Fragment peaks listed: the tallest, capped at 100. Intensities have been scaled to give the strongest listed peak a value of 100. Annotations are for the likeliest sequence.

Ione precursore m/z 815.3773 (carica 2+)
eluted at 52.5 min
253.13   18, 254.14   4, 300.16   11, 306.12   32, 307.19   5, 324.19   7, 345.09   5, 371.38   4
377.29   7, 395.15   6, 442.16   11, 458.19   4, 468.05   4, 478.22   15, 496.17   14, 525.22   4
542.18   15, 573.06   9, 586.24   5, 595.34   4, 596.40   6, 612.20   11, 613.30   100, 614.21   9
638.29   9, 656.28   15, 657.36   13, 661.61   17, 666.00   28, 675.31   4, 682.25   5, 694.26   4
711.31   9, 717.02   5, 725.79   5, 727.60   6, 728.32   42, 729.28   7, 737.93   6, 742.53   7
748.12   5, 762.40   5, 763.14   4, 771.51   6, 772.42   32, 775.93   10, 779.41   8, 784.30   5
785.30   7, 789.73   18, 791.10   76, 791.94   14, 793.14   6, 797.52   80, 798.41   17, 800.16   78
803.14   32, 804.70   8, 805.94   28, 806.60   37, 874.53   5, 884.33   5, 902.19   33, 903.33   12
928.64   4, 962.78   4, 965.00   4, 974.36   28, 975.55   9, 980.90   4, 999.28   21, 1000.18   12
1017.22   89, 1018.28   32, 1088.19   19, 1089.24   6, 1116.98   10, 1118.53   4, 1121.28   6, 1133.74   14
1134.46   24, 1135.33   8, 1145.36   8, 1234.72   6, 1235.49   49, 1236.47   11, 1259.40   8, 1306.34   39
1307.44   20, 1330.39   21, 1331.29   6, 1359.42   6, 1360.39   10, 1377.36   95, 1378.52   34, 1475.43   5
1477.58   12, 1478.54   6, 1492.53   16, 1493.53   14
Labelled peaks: b2+ (253.13); y2+ (300.16); b3-H2O+ (306.12); b4+ (395.15); b5-H2O+ (478.22); b5+ (496.17); y5-NH3+ (525.22); y5+ (542.18); b11++ (573.06); y6+ (613.30); y6+ isotope (614.21); b6+ (656.28); y7+ (728.32); y7+ isotope (729.28); b7-H2O+ (785.30); b7+ (803.14); precursor-H2O++ (806.60); b8-H2O+ (884.33); b8+ (902.19); b8+ isotope (903.33); y9+ (974.36); y9+ isotope (975.55); b9-H2O+ (999.28); b9-H2O+ isotope (1000.18); b9+ (1017.22); b9+ isotope (1018.28); b10+ (1088.19); b10+ isotope (1089.24); y10+ (1134.46); y10+ isotope (1135.33); b11+ (1145.36); y11+ (1235.49); y11+ isotope (1236.47); b12+ (1259.40); y12+ (1306.34); y12+ isotope (1307.44); b13+ (1330.39); b13+ isotope (1331.29); y13-H2O+ (1359.42); y13-NH3+ (1360.39); y13+ (1377.36); y13+ isotope (1378.52); y14-NH3+ (1475.43); b14+ (1477.58); b14+ isotope (1478.54); y14+ (1492.53); y14+ isotope (1493.53)
Likeliest peptide: HDAATC[Carbamidomethyl]FVDAGNAFK[Label:13C(6)]
Certainty: 99%
Precursor mass error: +3.2 ppm
Cleavages seen: 14 of 14
Measured neutral mass: 1628.740 Da

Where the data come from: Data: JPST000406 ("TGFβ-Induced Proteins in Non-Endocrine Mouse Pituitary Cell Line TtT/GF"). The sample originates from Mus musculus. Conditions of this sample: strain: TtT/GF; material: cultured cells; silac mix: vehicle (light) and SB431542 TGFβ receptor I inhibitor (heavy); fraction: fraction 6. The protease used was trypsin. Mass spectrometer used: LTQ Orbitrap. Low-resolution MS/MS; allow 0.5 m/z on fragment masses.